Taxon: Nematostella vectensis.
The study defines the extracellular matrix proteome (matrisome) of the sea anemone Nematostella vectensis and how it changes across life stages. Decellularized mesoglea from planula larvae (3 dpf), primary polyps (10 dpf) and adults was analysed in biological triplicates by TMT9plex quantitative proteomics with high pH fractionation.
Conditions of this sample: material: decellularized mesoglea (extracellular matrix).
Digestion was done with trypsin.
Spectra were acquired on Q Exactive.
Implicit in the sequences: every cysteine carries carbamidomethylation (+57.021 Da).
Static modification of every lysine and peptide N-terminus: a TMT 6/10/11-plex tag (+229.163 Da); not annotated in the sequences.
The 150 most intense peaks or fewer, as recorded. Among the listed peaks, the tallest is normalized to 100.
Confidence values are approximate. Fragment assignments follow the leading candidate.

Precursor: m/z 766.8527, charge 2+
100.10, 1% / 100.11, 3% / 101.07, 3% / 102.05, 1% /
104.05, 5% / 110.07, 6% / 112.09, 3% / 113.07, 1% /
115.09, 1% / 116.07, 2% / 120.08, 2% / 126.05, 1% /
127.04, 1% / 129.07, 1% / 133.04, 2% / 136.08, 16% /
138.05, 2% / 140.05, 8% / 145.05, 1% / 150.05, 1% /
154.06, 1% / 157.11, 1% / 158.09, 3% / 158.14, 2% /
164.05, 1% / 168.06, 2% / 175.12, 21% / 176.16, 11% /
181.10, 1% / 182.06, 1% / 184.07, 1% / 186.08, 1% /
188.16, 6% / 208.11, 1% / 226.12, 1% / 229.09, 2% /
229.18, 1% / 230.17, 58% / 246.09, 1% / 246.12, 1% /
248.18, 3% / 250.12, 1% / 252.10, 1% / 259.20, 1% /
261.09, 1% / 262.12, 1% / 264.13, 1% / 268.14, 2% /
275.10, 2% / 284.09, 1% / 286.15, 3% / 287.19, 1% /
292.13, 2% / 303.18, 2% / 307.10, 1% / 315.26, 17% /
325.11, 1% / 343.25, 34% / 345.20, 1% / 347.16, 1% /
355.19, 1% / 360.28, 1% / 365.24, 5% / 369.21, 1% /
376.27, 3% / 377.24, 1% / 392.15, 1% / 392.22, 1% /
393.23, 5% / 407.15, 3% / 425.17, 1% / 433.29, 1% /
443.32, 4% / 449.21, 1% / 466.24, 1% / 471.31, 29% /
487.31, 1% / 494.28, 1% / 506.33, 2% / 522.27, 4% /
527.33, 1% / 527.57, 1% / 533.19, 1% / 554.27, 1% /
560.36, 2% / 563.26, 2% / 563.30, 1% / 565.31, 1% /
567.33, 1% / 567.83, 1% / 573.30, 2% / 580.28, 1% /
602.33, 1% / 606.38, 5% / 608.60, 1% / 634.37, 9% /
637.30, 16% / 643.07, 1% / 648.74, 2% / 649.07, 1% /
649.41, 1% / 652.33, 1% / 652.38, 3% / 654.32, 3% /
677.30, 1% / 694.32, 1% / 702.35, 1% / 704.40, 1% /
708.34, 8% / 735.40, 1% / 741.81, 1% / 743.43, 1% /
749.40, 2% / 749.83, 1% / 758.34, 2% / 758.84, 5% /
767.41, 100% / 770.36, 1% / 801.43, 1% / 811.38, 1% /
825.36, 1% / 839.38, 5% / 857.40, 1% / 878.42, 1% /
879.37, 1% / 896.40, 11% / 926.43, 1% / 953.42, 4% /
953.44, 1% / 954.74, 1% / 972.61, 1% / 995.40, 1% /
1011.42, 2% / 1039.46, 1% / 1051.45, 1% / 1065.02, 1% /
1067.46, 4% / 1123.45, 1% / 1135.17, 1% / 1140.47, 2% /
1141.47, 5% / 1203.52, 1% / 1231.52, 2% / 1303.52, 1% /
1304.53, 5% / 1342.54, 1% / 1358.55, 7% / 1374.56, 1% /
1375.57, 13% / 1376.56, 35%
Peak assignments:
- 230.17: tag ion
- 175.12: y1
- 136.08: imm(Y)
- 637.30: b3
- 896.40: y7
- 708.34: b4
- 393.23: b1
- 104.05: imm(M)
- 365.24: a1
- 839.38: b5
- 522.27: b2
- 1067.46: b7
- 953.42: b6
- 286.15: y2-17
- 112.09: imm(R-17)
- 101.07: imm(Q)
- 158.09: y1-17
- 758.34: p-17^2
- 1140.47: y9
- 303.18: y2
- 1011.42: y8
- 563.26: y4-17
- 494.28: a2
- 449.21: y3-17
- 677.30: y5-17
- 466.24: y3
- 580.28: y4
- 694.32: y5
- 102.05: imm(E)
- 825.36: y6
- 811.38: a5
- 1123.45: y9-17
- 157.11: y1-18
- 1039.46: a7
- 879.37: y7-17
- 392.15: int NNY
Putative peptide: YEDAMNNYQR
ID confidence: 99%
Formula: C62[13C]4H98N17[15N]O22S
Calculated monoisotopic mass: 1531.6928 Da
Explained intensity: 33%
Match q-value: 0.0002
Residues the ladder does not order: none